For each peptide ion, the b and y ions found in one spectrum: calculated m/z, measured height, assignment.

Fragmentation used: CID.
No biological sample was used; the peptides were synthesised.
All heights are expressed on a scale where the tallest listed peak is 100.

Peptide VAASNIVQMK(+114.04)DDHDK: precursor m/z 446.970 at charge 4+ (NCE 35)
147.113;3% [y1]
171.113;6% [b2]
172.080;2% [y4^3]
200.103;2% [y3^2]
242.150;2% [b3]
257.616;4% [y4^2]
262.140;2% [y2]
315.130;2% [y5^2]
329.182;9% [b4]
334.815;2% [y7^3]
377.501;7% [y8^3]
399.199;5% [y3]
410.524;25% [y9^3]
436.199;13% [y6^2]
486.233;4% [y11^3]
501.719;15% [y7^2]
508.581;2% [b13^3]
514.226;4% [y4]
515.244;7% [y12^3]
538.923;98% [y13^3]
546.923;4% [b14^3]
556.309;53% [b6]
562.602;21% [y14^3]
565.748;98% [y8^2]
578.811;6% [b10^2]
615.283;100% [y9^2]
629.253;2% [y5]
636.324;2% [b11^2]
655.377;1% [b7]
671.825;6% [y10^2]
693.838;1% [b12^2]
728.846;9% [y11^2]
772.362;4% [y12^2]
871.390;1% [y6]

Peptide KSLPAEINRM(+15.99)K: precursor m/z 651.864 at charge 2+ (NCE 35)
294.148;2% [y2]
329.218;9% [b3]
487.758;23% [y8^2]
544.300;23% [y9^2]
564.292;5% [y4]
578.811;11% [b10^2]
587.816;100% [y10^2]
626.351;5% [b6]
677.376;7% [y5]
806.419;5% [y6]
877.456;5% [y7]
974.509;48% [y8]
1087.593;2% [y9]
1174.625;5% [y10]

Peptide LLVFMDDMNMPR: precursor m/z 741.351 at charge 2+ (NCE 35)
227.175;18% [b2]
272.172;53% [y2]
326.244;20% [b3]
403.212;27% [y3]
473.312;12% [b4]
505.199;10% [y8^2]
517.255;22% [y4]
578.733;14% [y9^2]
604.353;20% [b5]
628.267;63% [y10^2]
648.296;14% [y5]
684.809;5% [y11^2]
719.380;21% [b6]
763.323;24% [y6]
834.407;9% [b7]
878.349;75% [y7]
965.447;10% [b8]
1009.390;77% [y8]
1079.490;16% [b9]
1156.458;100% [y9]
1210.531;56% [b10]
1255.527;34% [y10]
1307.583;2% [b11]

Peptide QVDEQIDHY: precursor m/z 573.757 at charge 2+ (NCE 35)
182.081;15% [y1]
228.134;8% [b2]
319.140;15% [y2]
434.167;100% [y3]
460.193;31% [y7^2]
483.220;15% [b8^2]
547.251;100% [y4]
675.310;46% [y5]
804.352;15% [y6]
919.379;46% [y7]

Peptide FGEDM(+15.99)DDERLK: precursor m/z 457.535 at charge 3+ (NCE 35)
147.113;1% [y1]
205.097;8% [b2]
208.653;1% [y3^2]
273.174;10% [y4^2]
330.687;10% [y5^2]
334.140;2% [b3]
388.201;2% [y6^2]
416.298;2% [y3]
449.167;3% [b4]
461.719;11% [y7^2]
519.232;13% [y8^2]
545.341;3% [y4]
556.203;3% [b9^2]
583.753;41% [y9^2]
596.202;2% [b5]
612.745;100% [b10^2]
660.367;2% [y5]
711.229;3% [b6]
826.256;5% [b7]

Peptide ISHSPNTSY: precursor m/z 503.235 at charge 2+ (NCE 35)
182.081;67% [y1]
201.123;8% [b2]
269.113;56% [y2]
338.182;13% [b3]
369.182;5% [b7^2]
370.161;10% [y3]
412.698;64% [b8^2]
425.214;21% [b4]
581.257;21% [y5]
636.310;26% [b6]
668.289;8% [y6]
737.358;62% [b7]
805.348;23% [y7]
824.390;100% [b8]
892.380;3% [y8]